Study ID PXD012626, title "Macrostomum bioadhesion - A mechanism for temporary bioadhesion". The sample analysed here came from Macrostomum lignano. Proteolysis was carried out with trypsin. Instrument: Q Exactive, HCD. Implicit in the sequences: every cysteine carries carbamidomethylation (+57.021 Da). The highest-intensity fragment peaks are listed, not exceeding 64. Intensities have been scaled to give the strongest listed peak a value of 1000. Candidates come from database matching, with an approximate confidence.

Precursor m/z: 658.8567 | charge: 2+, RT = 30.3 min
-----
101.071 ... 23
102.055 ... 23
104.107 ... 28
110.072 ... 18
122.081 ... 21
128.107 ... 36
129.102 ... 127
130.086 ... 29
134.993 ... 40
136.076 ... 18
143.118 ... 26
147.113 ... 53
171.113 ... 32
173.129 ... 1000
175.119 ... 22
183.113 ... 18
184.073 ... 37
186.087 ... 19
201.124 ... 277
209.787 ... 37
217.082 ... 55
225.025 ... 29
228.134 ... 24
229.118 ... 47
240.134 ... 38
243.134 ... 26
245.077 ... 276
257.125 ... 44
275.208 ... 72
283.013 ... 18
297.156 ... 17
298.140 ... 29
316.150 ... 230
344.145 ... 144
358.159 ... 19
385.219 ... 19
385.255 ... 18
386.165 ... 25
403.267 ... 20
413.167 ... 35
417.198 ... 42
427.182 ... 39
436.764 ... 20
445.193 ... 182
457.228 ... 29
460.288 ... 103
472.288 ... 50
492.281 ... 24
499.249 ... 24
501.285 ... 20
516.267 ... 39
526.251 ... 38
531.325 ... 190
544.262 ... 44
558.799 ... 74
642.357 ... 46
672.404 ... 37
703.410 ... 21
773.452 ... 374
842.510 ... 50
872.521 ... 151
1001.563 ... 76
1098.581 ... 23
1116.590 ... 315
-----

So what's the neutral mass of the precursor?
Subtract 1.00728 from the m/z and multiply the result by 2: 1315.699 Da.

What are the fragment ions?
147.113 [y1 +K]; 275.208 [y2 +K]; 403.267 [y3 +Q]; 460.288 [y4 +G]; 531.325 [y5 +A]; 773.452 [y7 +IE]; 872.521 [y8 +V]; 436.764 [y8^2+]; 1001.563 [y9 +E]; 501.285 [y9^2+]; 1116.590 [y10 +D]; 558.799 [y10^2+]; 201.124 [b2 +SI]; 316.150 [b3 +D]; 445.193 [b4 +E]; 544.262 [b5 +V]; 129.102 [y1-18]; 130.086 [y1-17]; 385.255 [y3-18]; 642.357 [y6-18]; 492.281 [y9-18^2+]; 1098.581 [y10-18]; 183.113 [b2-18]; 298.140 [b3-18]; 427.182 [b4-18]; 526.251 [b5-18]; 173.129 [a2]; 417.198 [a4]; 516.267 [a5]; 186.087 [int GQ]; 217.082 [int DE-28]; 229.118 [int ID]; 243.134 [int IE]; 245.077 [int DE]; 257.125 [int AGQ]; 344.145 [int DEV]; 358.159 [int IDE]; 385.219 [int AGQK]; 386.165 [int EAGQ]; 457.228 [int IDEV]; 101.071 [imm. Q]; 102.055 [imm. E]

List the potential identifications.
SIDEVIEAGQKK
Posterior probability: 99%

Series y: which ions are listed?
y1, y2, y3, y4, y5, y7, y8, y9 and y10.

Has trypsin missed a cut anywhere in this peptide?
Missed cleavage count: 1; located after K11.

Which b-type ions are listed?
b2, b3, b4 and b5.